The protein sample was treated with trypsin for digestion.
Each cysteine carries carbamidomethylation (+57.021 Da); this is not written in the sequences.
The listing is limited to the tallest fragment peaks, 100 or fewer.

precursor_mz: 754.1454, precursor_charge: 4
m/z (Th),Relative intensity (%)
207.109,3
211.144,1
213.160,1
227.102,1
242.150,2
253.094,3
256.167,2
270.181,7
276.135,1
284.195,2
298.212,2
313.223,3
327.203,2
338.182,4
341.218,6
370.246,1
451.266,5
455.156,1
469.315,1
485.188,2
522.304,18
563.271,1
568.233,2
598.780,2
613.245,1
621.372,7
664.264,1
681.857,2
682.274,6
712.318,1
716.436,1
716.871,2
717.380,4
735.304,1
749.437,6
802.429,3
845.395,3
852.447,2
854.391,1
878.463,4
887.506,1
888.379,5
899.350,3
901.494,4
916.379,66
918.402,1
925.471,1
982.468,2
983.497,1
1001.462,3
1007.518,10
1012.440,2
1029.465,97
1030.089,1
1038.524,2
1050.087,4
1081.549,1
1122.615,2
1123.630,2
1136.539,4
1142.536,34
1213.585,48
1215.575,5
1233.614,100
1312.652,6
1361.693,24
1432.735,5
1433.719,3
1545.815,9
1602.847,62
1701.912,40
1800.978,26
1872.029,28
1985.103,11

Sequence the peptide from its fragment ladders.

Precursor m/z 754.1454 at 4+ works out to 3012.552 Da neutral mass.

y fragments, read from the C-terminus, starting with one water and one proton (19.018):
y2 338.182: +319.164 = a gap that fits R + Y (order open)
y3 451.266: +113.084 = L/I
y4 522.304: +71.038 = A
y5 621.372: +99.068 = V
y6 749.437: +128.065 = Q
y7 878.463: +129.026 = E
y8 1007.518: +129.055 = E
y10 1233.614: +226.096 = a gap that fits E + P (order open)
y11 1361.693: +128.079 = K
y12 1432.735: +71.042 = A
y13 1545.815: +113.080 = L/I
y14 1602.847: +57.032 = G
y15 1701.912: +99.065 = V
y16 1800.978: +99.066 = V
y17 1872.029: +71.051 = A
y18 1985.103: +113.074 = L/I
What is left from the last y ion to MH+: 1028.46 = a stretch that the mass alone does not identify

b series | from N-terminus | start H+ (1.007):
b2 253.094: +252.087 = a gap that fits D + H (order open)
b4 455.156: +202.062 = a gap that fits A + M, or D + S (order open)
b5 568.233: +113.077 = L/I
b6 682.274: +114.041 = N
b8 916.379: +234.105 = a gap that fits A + Y, or F + S, or H + P (order open)
b9 1029.465: +113.086 = L/I
b10 1142.536: +113.071 = L/I
b11 1213.585: +71.049 = A
b12 1312.652: +99.067 = V

These steps get as far as [252.087 Da][202.062 Da]LN[234.105 Da]LLAVVGLAK[226.096 Da]EEQVAL[319.164 Da], leaving the gaps open. Mass does not tell L from I, so L stands for either.

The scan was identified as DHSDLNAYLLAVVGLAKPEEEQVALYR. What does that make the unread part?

252.087: DH, 252.086 by calculation
202.062: SD, 202.059 by calculation
234.105: AY, 234.100 by calculation
226.096: PE, 226.095 by calculation
319.164: YR, 319.164 by calculation
The peptide's calculated mass is 3012.556 Da.

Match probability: 98%
Explained peaks:
1233.614: y10
1029.465: b9
916.379: b8
1602.847: y14
1213.585: b11
1701.912: y15
1142.536: b10
1872.029: y17
1800.978: y16
1361.693: y11
522.304: y4
1985.103: y18
1007.518: y8
1545.815: y13
621.372: y5
270.181: internal-AVV
341.218: internal-VGLA
682.274: b6
749.437: y6
1312.652: b12
888.379: a8
451.266: y3
1432.735: y12
1136.539: y9
878.463: y7
338.182: y2
1001.462: a9
313.223: internal-LAK
899.350: b8-NH3
253.094: b2
327.203: internal-AVVG
256.167: internal-VVG
242.150: internal-GLA
1012.440: b9-NH3
1122.615: y20-NH3 2+
298.212: internal-LLA
568.233: b5
716.871: y12 2+
485.188: internal-PEEE
284.195: internal-LAV
598.780: b11-NH3 2+
227.102: internal-PE
370.246: internal-GLAK
613.245: internal-PEEEQ
455.156: b4
712.318: internal-PEEEQV
563.271: b10-NH3 2+
664.264: b6-H2O
735.304: b7-H2O